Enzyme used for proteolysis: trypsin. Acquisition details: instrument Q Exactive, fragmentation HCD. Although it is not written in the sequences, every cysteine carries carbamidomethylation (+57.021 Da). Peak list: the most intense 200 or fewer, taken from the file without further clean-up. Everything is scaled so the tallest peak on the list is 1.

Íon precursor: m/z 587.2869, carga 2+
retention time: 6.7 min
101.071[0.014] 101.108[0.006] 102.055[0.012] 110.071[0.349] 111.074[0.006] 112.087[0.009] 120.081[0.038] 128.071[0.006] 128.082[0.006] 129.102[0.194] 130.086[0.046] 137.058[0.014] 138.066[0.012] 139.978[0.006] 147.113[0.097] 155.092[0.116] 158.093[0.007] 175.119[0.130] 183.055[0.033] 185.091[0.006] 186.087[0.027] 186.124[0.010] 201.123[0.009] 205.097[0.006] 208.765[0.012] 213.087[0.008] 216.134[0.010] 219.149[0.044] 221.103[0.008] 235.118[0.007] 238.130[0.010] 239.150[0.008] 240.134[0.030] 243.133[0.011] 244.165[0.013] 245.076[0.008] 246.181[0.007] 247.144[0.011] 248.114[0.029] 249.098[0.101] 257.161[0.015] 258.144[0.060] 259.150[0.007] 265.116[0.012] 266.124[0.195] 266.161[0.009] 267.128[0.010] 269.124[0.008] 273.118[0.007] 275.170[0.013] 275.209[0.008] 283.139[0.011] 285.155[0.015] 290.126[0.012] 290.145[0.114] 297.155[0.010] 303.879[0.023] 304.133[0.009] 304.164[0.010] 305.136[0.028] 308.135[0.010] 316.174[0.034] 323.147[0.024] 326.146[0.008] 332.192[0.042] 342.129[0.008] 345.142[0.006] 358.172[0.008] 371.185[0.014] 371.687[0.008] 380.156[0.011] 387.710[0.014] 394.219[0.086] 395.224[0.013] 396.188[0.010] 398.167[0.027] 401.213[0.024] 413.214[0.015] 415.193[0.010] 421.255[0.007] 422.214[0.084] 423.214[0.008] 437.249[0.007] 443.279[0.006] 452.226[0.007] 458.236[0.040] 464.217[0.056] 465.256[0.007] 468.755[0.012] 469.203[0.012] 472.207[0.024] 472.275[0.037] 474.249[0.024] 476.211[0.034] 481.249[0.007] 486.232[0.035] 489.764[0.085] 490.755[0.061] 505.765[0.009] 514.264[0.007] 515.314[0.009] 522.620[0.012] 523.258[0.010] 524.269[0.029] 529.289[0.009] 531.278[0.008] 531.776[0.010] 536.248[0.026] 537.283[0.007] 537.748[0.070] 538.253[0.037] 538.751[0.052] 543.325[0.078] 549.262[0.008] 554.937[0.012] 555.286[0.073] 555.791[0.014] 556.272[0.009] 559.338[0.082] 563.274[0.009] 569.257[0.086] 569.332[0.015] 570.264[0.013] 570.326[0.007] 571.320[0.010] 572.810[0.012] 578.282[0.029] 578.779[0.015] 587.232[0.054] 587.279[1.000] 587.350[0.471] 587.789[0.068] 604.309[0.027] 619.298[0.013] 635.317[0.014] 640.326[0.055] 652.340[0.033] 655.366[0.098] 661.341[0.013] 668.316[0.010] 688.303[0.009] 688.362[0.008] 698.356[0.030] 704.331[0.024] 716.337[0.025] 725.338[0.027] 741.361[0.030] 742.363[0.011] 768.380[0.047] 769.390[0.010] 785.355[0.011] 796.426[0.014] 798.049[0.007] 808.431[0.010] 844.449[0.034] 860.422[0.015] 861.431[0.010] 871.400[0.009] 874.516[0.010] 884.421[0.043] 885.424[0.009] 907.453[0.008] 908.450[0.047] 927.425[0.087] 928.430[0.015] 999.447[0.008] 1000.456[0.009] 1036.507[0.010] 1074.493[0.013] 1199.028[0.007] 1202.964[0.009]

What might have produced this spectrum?
- VFGEHKAN(deam)DR, firm

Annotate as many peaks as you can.
| m/z | ion |
|---|---|
| 175.119 | y1 |
| 290.145 | y2 |
| 476.211 | y4 |
| 604.309 | y5 |
| 741.361 | y6 |
| 371.185 | y6++ |
| 927.425 | y8 |
| 464.217 | y8++ |
| 1074.493 | y9 |
| 537.748 | y9++ |
| 247.144 | b2 |
| 304.164 | b3 |
| 698.356 | b6 |
| 884.421 | b8 |
| 999.447 | b9 |
| 158.093 | y1-NH3 |
| 273.118 | y2-NH3 |
| 415.193 | b4-H2O |
| 219.149 | a2 |
| 578.282 | p-H2O++ |
| 452.226 | int GEHK |
| 101.108 | imm K |
| 102.055 | imm E |
| 110.071 | imm H |
| 112.087 | imm R-NH3 |
| 120.081 | imm F |
| 111.074 | imm H iso1 |
| 371.687 | y6++ iso1 |
| 538.253 | y9++ iso1 |
| 578.779 | p-H2O++ iso1 |
| 742.363 | y6 iso1 |
| 885.424 | b8 iso1 |
| 928.430 | y8 iso1 |
| 1000.456 | b9 iso1 |

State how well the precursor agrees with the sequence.
Theory gives m/z 587.2860; the error is then +1.5 ppm.

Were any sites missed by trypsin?
1 skipped, after K6.